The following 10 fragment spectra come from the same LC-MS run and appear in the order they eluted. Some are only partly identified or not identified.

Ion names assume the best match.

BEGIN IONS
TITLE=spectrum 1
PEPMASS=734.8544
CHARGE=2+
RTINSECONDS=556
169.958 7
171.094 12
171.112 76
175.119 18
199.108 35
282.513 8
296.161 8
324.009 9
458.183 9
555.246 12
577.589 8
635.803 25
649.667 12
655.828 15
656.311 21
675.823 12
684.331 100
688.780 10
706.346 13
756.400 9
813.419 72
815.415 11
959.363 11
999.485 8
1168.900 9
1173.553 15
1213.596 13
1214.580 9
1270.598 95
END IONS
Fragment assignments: y1 +R 175.12; y7 813.42; y9 +GE 999.49; y11 +SS 1173.55; y12 +P 1270.60; y12^2+ 635.80; y13^2+ +P 684.33; b2 +TP 199.11; b3 +P 296.16; y13-17^2+ 675.82; a2 171.11
Match: TPPSSGEPPKSGD(cam)R
Confidence: speculative, 20%
Close rivals: TPPSSGEPPK(cam)SGDR [speculative, 15%]; other [fair, 65%]
The peaks do not settle the modification site.
Neutral mass: 1467.694 Da

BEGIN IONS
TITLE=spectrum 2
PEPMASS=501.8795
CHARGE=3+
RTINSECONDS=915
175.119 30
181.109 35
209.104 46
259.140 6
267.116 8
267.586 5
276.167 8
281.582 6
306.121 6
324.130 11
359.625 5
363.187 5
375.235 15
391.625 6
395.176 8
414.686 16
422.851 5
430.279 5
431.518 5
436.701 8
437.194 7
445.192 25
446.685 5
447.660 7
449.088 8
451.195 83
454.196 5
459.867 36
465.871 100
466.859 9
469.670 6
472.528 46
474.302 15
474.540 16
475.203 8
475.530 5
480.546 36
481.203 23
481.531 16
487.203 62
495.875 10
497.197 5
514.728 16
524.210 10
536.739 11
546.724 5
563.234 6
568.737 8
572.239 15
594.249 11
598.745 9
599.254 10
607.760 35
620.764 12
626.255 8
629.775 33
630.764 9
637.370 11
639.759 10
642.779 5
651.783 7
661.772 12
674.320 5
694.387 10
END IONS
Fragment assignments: y1 +R 175.12; y2 +T 276.17; y3 +V 375.24; y4 +V 474.30; y5 +Y 637.37; y6 +G 694.39; b2 +HA 209.10; b3 +D 324.13; b5^2+ +AE(ca) 281.58; y2-17 259.14; y9-17^2+ 546.72; y11-17^2+ 639.76; b3-18 306.12; a2 181.11; precursor-64^3+ 480.55; precursor-18^3+ 495.88
Match: HADAEM(ox)TGYVVTR + a calcium ion in place of two protons (+37.947 Da) (site open)
Confidence: good, 90%
Neutral mass: 1502.617 Da

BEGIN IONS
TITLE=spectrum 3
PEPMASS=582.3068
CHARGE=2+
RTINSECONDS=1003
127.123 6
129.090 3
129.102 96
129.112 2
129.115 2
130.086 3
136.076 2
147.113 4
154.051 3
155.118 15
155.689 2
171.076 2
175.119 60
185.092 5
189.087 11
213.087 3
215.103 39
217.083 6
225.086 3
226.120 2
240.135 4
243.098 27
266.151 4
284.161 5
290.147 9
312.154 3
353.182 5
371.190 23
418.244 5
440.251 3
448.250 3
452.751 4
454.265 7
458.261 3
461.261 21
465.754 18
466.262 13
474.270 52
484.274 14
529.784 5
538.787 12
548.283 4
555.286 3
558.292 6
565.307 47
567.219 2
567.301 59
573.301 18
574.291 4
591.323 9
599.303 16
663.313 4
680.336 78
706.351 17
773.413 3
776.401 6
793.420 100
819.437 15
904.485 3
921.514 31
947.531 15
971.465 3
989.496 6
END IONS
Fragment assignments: y1 +R 175.12; y2 +D 290.15; y3 +K 418.24; y4 +F 565.31; y5 +D 680.34; y6 +L 793.42; y7 +K 921.51; y7^2+ 461.26; b2 +(+26)-SE 243.10; b3 +K 371.19; b4 +L 484.27; b5 +D 599.30; b8 +FKD 989.50; y4-17 548.28; y5-17 663.31; y6-17 776.40; y7-17 904.49; y7-17^2+ 452.75; b2-18 225.09; b3-18 353.18; b4-18 466.26; a2 215.10; precursor-18^2+ 573.30; immonium R 129.12
Match: (+26)-SEKLDFKDR
Confidence: fair, 75%
Close rivals: other [speculative, 25%]
Neutral mass: 1162.599 Da

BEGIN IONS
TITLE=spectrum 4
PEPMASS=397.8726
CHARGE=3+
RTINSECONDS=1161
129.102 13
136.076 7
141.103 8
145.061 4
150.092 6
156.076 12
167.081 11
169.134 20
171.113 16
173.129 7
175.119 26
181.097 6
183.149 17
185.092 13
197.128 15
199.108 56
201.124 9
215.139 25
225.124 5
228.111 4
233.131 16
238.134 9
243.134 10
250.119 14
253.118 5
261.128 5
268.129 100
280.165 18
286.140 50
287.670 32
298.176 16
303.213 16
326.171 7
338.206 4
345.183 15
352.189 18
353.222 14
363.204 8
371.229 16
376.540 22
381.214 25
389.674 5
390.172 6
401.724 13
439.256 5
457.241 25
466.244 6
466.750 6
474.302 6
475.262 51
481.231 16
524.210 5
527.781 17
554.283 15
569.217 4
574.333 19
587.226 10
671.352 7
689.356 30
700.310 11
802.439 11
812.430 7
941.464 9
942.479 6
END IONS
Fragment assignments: y1 +R 175.12; y2 +K 303.21; y3 +D(cam) 475.26; y3^2+ 238.13; y4 +V 574.33; y4^2+ 287.67; y5 +D 689.36; y5^2+ 345.18; y6 +L 802.44; y6^2+ 401.72; y7^2+ +E 466.24; b2 +M(ox)L 261.13; b3 +E 390.17; y5-18 671.35; y7-18^2+ 457.24; b2-64 197.13; b3-64 326.17; b4-64 439.26; b5-64 554.28; a2 233.13; precursor-64^3+ 376.54; y7^2+ iso1 466.75
Match: M(ox)LELDVD(cam)KR
Confidence: fair, 75%
Close rivals: other [speculative, 25%]
Neutral mass: 1190.596 Da

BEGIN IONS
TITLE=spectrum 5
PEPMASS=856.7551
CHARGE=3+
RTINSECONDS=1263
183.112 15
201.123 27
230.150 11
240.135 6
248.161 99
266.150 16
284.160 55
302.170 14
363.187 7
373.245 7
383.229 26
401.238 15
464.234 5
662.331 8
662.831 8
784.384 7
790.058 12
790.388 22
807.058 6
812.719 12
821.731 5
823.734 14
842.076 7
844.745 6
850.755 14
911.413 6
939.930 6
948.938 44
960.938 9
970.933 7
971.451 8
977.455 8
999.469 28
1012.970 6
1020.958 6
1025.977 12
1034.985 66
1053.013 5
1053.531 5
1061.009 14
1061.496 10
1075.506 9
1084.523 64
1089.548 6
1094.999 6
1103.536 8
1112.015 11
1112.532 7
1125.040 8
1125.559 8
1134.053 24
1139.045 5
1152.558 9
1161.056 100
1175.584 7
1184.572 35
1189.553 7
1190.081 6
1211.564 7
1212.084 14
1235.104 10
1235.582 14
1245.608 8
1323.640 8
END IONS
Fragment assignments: y2 +TK 248.16; y3 +D 363.19; y4 +T 464.23; y11 1323.64; y11^2+ 662.33; y17^2+ 948.94; y18^2+ +T 999.47; y19^2+ +A 1034.99; y20^2+ +V 1084.52; y21^2+ +V 1134.05; y22^2+ +T 1184.57; y23^2+ +T 1235.10; y23^3+ 823.73; b2 +VT 201.12; b3 +T 302.17; b4 +V 401.24; b13 1245.61; b20^2+ 1053.01; b21^2+ +T 1103.54; b22^2+ +D 1161.06; b23^2+ +T 1211.56; y2-18 230.15; y17-18^2+ 939.93; y19-18^2+ 1025.98; y20-18^2+ 1075.51; y21-18^2+ 1125.04; y22-18^2+ 1175.58; b2-18 183.11; b3-18 284.16; b4-18 383.23; b22-17^2+ 1152.56; a4 373.25; precursor-18^3+ 850.76; y11^2+ iso1 662.83
Match: VTTVVATPGQGPDRPQEVSYTDTK, carrying a sodium ion in place of a proton (+21.982 Da) at an undetermined site
Confidence: good, 90%
Neutral mass: 2567.243 Da

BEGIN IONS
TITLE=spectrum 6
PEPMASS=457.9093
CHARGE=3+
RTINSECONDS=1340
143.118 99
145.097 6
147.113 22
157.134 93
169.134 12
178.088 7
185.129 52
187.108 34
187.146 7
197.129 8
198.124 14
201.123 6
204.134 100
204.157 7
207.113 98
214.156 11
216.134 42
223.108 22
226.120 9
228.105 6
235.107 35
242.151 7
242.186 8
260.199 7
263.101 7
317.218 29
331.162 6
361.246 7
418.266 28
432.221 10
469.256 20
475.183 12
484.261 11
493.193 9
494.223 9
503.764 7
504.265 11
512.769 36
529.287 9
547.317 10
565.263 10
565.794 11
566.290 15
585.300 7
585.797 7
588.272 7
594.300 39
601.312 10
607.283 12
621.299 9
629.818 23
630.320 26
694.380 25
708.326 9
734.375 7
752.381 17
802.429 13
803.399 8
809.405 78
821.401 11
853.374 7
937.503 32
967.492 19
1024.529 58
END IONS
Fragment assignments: y1 +K(cam) 204.13; y2 +L 317.22; y3 +T 418.27; y4 +E 547.32; y5 +F 694.38; y6 +D 809.41; y7 +K 937.50; y7^2+ 469.26; y8 +S 1024.53; y8^2+ 512.77; y9^2+ +Y 594.30; y10^2+ +A 629.82; b2 +IA 185.13; y1-17 187.11; y3-17^2+ 201.12; y8-18^2+ 503.76; y9-18^2+ 585.30; y10-17^2+ 621.30; b6-17^2+ 331.16; a2 157.13; SK-18 internal 198.12; AY-28 internal 207.11; SK internal 216.13; AY internal 235.11; DF internal 263.10; DFET internal 493.19; YSKD internal 494.22; y9-18^2+ iso1 585.80; y10^2+ iso1 630.32
Match: IAYSKDFETLK(cam)
Confidence: fair, 65%
Close rivals: IAYSKDFE(cam)TLK [speculative, 10%]; other [speculative, 25%]
The peaks do not settle the modification site.
Neutral mass: 1370.706 Da

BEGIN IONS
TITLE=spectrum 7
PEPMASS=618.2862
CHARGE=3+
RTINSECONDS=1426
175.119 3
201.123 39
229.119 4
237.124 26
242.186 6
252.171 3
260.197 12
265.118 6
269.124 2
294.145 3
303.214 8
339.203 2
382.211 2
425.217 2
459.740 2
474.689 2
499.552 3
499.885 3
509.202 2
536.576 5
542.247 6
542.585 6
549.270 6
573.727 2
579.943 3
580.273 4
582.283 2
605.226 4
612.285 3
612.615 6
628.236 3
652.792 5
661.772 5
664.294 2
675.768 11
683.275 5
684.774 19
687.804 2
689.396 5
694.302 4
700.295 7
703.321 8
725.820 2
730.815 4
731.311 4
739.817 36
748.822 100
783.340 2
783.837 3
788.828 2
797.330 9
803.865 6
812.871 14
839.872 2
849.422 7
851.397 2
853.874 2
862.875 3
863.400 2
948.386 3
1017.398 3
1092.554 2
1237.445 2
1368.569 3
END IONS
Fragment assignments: y2 +LK 260.20; y4 +C(cam)E 549.27; y5 +D 664.29; y12^2+ 700.30; y13^2+ +P 748.82; y13^3+ 499.55; y14^2+ +K 812.87; y14^3+ 542.25; y15^3+ +L 579.94; b2 +DL 229.12; b12^2+ 652.79; b14^2+ +C(cam)E 797.33; b15^2+ +L 853.87; y2-18 242.19; y13-18^2+ 739.82; y14-18^2+ 803.87; b3-18 339.20; a2 201.12; precursor-18^3+ 612.29; precursor-17^3+ 612.62; PGN internal 269.12; PGNL internal 382.21; y13^3+ iso1 499.89; y14^3+ iso1 542.59; y15^3+ iso1 580.27
Match: DLKPGNLAVNEDC(cam)ELK with a calcium ion in place of two protons (+37.947 Da); the site is not settled
Confidence: tentative, 40%
Close rivals: other [tentative, 60%]
Neutral mass: 1851.837 Da

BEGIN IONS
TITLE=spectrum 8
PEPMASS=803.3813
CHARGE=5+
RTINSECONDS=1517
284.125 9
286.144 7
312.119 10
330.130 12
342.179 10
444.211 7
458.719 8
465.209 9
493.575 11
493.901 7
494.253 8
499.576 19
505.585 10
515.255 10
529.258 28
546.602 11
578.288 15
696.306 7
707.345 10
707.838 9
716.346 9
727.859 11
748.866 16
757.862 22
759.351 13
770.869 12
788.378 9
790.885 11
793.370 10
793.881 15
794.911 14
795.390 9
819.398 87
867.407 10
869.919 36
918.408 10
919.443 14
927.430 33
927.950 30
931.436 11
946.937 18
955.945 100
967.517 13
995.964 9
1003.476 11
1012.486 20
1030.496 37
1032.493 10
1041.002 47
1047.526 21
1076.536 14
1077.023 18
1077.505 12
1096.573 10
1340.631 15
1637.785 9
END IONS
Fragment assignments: y9 967.52; y12 +EDE 1340.63; y14^2+ +SL 770.87; y15 +P 1637.79; y15^2+ 819.40; y15^3+ 546.60; y16^2+ +T 869.92; y17^2+ +D 927.43; y18^2+ +G 955.95; y19^2+ +I 1012.49; y20^2+ +G 1041.00; y21^2+ +A 1076.54; b4 342.18; b10 1047.53; b14^2+ 716.35; b18^2+ 931.44; y18-18^2+ 946.94; y19-18^2+ 1003.48; y20-17^2+ 1032.49; b8-17 788.38; b9-18^2+ 458.72; b10-17 1030.50; b10-18^2+ 515.26; b14-18^2+ 707.35; b14-17^2+ 707.84; b15-18^2+ 757.86; b16-17^2+ 793.88; PEG internal 284.13; AEE-18 internal 312.12; AEE internal 330.13; PHTE internal 465.21
Match: QAAAQPHTEIPEGTTAEEAGIGDTPSLEDEAAGH(cam)VTQAR
Confidence: speculative, 25%
Close rivals: other [fair, 75%]
Neutral mass: 4011.870 Da

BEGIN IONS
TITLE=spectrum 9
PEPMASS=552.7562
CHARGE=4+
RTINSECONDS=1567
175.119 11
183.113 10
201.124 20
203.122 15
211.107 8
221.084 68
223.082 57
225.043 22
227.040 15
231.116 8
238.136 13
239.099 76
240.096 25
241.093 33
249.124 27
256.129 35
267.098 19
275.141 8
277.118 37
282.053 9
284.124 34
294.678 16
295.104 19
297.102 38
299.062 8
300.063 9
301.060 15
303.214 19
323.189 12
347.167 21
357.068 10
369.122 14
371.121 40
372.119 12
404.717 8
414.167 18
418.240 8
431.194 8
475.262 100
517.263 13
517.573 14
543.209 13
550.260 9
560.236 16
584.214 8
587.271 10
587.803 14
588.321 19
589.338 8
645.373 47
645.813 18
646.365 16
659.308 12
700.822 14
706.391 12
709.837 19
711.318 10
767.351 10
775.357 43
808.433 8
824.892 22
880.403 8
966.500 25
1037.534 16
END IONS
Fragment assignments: y2 +RK 303.21; y3 +D 418.24; y4 +G 475.26; y4^2+ 238.14; y5^2+ +L 294.68; y6 +G 645.37; y6^2+ 323.19; y7 +Y 808.43; y7^2+ 404.72; y9 +GT 966.50; y10 +A 1037.53; y11^2+ +H 587.80; y13^2+ +ED 709.84; y14^2+ +M 775.36; y15^2+ +V 824.89; y15^3+ 550.26; b2 +(+26)-QE 284.12; b3 +F 431.19; b4 +E 560.24; b5 +V 659.31; y13-18^2+ 700.82; y16-18^2+ 880.40; b2-17 267.10; b3-17 414.17; b4-17 543.21; a2 256.13; VM-28 internal 203.12; VM internal 231.12; EF-28 internal 249.12; EF internal 277.12
Match: (+26)-QEFEVMEDHAGTYGLGDRK
Confidence: fair, 80%
Close rivals: other [speculative, 20%]
Neutral mass: 2206.996 Da

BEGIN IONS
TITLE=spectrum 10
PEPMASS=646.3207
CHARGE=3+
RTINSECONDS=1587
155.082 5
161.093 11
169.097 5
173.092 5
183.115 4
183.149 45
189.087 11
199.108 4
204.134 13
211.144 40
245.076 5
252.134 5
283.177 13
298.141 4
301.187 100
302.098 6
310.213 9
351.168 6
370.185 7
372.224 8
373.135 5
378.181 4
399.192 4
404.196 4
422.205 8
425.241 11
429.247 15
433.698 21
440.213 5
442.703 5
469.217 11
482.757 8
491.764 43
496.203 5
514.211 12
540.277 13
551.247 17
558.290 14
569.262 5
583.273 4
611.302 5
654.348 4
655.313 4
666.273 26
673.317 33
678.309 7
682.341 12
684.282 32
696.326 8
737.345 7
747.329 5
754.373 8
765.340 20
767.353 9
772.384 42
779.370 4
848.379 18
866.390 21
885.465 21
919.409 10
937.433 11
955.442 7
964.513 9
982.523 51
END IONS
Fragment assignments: y2 +GK 204.13; y3 +P 301.19; y4 +A 372.22; y5 +G 429.25; y6 +E 558.29; y7 +D 673.32; y8 +V 772.38; y9 +L 885.47; y10 +P 982.52; y10^2+ 491.76; b2 +ST 189.09; b5 +PT(-h2o)A 440.21; b6 +E 569.26; b7 +D 684.28; b10 +VTA 955.44; y3-18 283.18; y6-18 540.28; y7-18 655.31; y8-18 754.37; y8-17^2+ 378.18; y10-18 964.51; y10-18^2+ 482.76; b4-18 351.17; b5-18 422.21; b6-18 551.25; b7-18 666.27; b8-18 765.34; b9-18 866.39; b10-18 937.43; a2 161.09; T(-h2o)A internal 155.08; AP internal 169.10; TA internal 173.09; PL-28 internal 183.15; TP internal 199.11; PL internal 211.14; ED internal 245.08; PT(-h2o)A internal 252.13; DEG internal 302.10; PLV internal 310.21; DEGA internal 373.14; PLVD internal 425.24; PT(-h2o)AED internal 496.20; PLVDEG internal 611.30
Match: STPT(-h2o)AEDVTAPLVDEGAPGK
Confidence: fair, 65%
Close rivals: S(-h2o)TPTAEDVTAPLVDEGAPGK [speculative, 15%]; ST(-h2o)PTAEDVTAPLVDEGAPGK [speculative, 10%]; other [speculative, 10%]
The peaks do not settle the modification site.
Neutral mass: 1935.940 Da

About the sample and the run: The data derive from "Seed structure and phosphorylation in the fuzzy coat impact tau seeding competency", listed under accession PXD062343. This sample is of Homo sapiens origin. The study asks how tau filament core structure and phosphorylation of the disordered fuzzy coat affect tau seeding in primary neurons and mice. For the proteomics part, tau was phosphorylated in vitro with single kinases (CK1 delta, GSK3 beta, SAPK4) or a combination of all three. Excised gel bands were analysed by LC-MS/MS to map phosphorylation sites against untreated tau, with one run per treatment. Proteolysis was carried out with trypsin. Tandem mass spectra were obtained on Orbitrap Exploris 480 by means of HCD fragmentation.